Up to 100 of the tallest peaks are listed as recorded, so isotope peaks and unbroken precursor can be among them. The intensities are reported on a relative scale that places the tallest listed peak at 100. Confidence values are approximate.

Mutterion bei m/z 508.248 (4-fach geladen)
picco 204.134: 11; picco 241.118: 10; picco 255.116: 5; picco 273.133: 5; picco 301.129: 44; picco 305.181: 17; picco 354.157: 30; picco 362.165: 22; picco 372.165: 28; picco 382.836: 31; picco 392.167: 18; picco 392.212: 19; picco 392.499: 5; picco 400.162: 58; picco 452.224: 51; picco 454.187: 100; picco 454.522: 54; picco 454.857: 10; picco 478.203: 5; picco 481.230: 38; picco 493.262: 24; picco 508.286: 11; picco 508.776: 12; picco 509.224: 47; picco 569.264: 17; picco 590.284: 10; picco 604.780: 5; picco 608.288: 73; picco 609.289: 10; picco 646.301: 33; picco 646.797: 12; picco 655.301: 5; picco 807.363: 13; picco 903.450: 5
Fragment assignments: 204.134 y2; 305.181 y3; 392.212 y4; 493.262 y5; 608.288 y6; 807.363 b7; 569.264 b10²⁺; 604.780 b11²⁺; 655.301 b12²⁺; 590.284 y6-H2O; 646.301 b12-H2O²⁺; 609.289 y6 isotope; 646.797 b12-H2O²⁺ isotope
Assignment: FRTESGESKDATIDTSTGK
P(correct): 0.99
Elemental formula: C83H136N24O35
Cleavages seen: 9 of 18
From protein: Uncharacterized protein (PP_5643, A0A140FWJ5)
Taxon: Pseudomonas putida
Stretches of unproven order: F1-E7, S8-D10, G18-K19

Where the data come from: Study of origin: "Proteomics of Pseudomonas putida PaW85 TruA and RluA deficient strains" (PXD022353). The sample was taken from Pseudomonas putida KT2440. Sample details: strain: PaW85 (KT2440 isogenic); material: whole cells; genotype: truA deletion; medium: M9 glucose + casamino acids; time: mid-log phase. Proteins were subjected to digestion with trypsin. MS instrument: LTQ Orbitrap XL.